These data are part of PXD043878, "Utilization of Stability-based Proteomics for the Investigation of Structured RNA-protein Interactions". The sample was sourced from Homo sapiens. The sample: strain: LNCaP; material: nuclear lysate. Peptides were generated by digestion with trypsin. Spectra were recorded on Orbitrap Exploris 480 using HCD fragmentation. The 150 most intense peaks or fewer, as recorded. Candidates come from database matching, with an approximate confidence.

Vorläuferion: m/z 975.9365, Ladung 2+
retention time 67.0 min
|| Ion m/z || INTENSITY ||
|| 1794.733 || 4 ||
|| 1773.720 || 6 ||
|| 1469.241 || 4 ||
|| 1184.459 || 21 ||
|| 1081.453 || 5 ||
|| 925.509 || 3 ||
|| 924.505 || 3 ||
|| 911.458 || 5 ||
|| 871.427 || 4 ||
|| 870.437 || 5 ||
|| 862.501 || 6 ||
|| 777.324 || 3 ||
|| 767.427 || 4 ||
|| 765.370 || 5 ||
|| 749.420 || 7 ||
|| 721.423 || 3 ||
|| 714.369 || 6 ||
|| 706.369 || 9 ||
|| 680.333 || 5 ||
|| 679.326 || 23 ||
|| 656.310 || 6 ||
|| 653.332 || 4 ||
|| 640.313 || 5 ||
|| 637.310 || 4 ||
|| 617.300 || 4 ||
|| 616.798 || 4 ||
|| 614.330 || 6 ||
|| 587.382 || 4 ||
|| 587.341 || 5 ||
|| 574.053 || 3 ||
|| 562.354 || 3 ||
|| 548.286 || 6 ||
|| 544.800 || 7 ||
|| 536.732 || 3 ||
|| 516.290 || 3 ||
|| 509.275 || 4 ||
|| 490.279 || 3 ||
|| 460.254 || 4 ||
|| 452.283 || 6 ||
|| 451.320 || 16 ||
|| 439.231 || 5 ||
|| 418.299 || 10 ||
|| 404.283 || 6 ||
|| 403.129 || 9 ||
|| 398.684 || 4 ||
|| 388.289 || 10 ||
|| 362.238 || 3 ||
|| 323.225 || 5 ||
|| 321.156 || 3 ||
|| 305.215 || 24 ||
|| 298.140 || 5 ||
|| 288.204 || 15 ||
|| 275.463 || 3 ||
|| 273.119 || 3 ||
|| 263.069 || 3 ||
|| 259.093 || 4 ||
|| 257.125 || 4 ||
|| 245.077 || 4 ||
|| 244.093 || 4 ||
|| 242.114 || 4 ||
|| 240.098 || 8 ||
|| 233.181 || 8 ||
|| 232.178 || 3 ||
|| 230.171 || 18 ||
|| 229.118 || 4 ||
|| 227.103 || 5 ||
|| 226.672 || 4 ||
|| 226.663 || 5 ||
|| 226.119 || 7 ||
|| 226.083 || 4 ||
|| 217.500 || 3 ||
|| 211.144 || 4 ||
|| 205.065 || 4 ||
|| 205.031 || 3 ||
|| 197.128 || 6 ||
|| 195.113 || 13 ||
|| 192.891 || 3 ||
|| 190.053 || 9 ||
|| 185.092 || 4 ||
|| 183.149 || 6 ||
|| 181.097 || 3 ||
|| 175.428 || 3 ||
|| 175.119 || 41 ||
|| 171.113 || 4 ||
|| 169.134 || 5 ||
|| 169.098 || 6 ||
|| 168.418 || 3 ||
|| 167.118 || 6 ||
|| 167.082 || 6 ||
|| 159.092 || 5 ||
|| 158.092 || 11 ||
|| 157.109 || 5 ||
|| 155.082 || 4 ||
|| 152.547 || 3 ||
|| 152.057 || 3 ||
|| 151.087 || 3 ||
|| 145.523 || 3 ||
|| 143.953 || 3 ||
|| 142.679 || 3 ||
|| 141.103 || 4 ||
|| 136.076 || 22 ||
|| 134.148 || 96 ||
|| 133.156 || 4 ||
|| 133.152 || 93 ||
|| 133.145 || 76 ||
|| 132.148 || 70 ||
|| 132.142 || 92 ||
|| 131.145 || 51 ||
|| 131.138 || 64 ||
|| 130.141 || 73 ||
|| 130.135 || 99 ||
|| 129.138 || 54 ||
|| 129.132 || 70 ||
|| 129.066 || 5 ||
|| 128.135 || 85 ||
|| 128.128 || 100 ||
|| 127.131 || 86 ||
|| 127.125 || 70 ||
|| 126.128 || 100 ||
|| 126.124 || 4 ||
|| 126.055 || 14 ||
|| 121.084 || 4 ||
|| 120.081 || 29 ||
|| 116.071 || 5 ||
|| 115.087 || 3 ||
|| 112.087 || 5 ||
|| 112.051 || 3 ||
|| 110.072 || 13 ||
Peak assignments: 175.119 (y1) | 288.204 (y2) | 548.286 (y4) | 679.326 (y5) | 1081.453 (y9) | 1184.459 (y10) | 452.283 (b1) | 767.427 (b4) | 870.437 (b5) | 157.109 (y1-H2O) | 158.092 (y1-NH3) | 777.324 (y6-NH3) | 749.420 (b4-H2O) | 403.129 (internal DCPS) | 112.087 (Imm-R-NH3) | 120.081 (Imm-F) | 305.215 (cleaved tag) | 126.124 (tag reporter) | 126.128 (tag reporter) | 127.125 (tag reporter) | 127.131 (tag reporter) | 128.128 (tag reporter) | 128.135 (tag reporter) | 129.132 (tag reporter) | 129.138 (tag reporter) | 130.135 (tag reporter) | 130.141 (tag reporter) | 131.138 (tag reporter) | 131.145 (tag reporter) | 132.142 (tag reporter) | 132.148 (tag reporter) | 133.145 (tag reporter) | 133.152 (tag reporter) | 133.156 (tag reporter) | 134.148 (tag reporter) | 121.084 (Imm-F 13C) | 680.333 (y5 13C)
Top candidate: (+304.21)-FSLDCPSCDMMELR - confident, 99%
Formula: C75[13C]7H132N18[15N]2O26S4; Intensity explained: 76%; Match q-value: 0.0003; Protein match: Cell division cycle and apoptosis regulator protein 1 (CCAR1, Q8IX12); Taxon: Homo sapiens; Observed mass: 1949.858 Da; Residues the ladder does not order: S2-D4, P6-D9, M11-E12